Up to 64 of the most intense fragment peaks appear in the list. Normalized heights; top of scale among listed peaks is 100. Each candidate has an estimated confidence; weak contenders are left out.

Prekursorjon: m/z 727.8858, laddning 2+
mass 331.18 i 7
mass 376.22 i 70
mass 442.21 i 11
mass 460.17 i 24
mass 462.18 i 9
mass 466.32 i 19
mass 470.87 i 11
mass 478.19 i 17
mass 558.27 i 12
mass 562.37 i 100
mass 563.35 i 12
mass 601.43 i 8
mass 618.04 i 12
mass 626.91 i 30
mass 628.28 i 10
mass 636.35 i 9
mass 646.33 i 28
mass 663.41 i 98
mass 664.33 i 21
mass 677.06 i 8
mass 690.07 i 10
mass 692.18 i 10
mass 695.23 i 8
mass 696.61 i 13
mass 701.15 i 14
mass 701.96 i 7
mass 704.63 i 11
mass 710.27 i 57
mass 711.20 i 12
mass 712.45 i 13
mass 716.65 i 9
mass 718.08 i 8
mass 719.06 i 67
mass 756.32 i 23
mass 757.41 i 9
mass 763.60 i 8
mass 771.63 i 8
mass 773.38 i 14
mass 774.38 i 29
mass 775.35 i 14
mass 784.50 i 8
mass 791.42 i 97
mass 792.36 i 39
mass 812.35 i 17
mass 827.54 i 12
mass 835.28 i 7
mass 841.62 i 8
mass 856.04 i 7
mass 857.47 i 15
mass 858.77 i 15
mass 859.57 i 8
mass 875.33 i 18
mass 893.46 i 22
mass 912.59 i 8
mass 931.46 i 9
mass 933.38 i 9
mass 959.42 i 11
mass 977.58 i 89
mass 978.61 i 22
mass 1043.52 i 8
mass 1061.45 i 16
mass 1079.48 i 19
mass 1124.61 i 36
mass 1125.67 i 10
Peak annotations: 376.22 is y1 +K[+229.1629], 562.37 is y2 +W, 663.41 is y3 +T, 791.42 is y4 +Q, 977.58 is y5 +W, 1124.61 is y6 +F, 626.91 is y8^2 +GA, 331.18 is b4, 478.19 is b5 +F, 893.46 is b8 +WQT, 1079.48 is b9 +W, 460.17 is b5-H2O, 646.33 is b6-H2O, 774.38 is b7-H2O, 875.33 is b8-H2O, 1061.45 is b9-H2O, 636.35 is a6, 719.06 is precursor-H2O^2, 563.35 is y2 13C, 978.61 is y5 13C, 1125.67 is y6 13C
Candidates, best first:
* TTGAFWQTWK[+229.1629]: near certain, 99%
Mods: a TMT 6/10/11-plex tag on K10; Chemical formula: C67[13C]4H100N15[15N]O17; Monoisotopic mass: 1453.7557 Da; Mass error: +0.9 ppm; Bonds covered: 7 of 9; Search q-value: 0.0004; From protein: Pre-mRNA-splicing factor SYF1 (XAB2, Q9HCS7); Residues: 699-708; Protein's organism: Homo sapiens; Precursor neutral mass: 1453.757 Da; Order not shown by the fragments: G3-A4

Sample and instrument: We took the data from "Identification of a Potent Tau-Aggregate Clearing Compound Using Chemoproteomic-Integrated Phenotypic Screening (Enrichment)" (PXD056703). The material is from Homo sapiens. Experimental condition: strain: SH-SY5Y; material: cell lysate; extract: streptavidin enrichment of probe-labelled proteins. The digestion used trypsin. Which instrument and fragmentation? Orbitrap Fusion Lumos and CID. The fragment scans are low resolution (about ±0.5 m/z).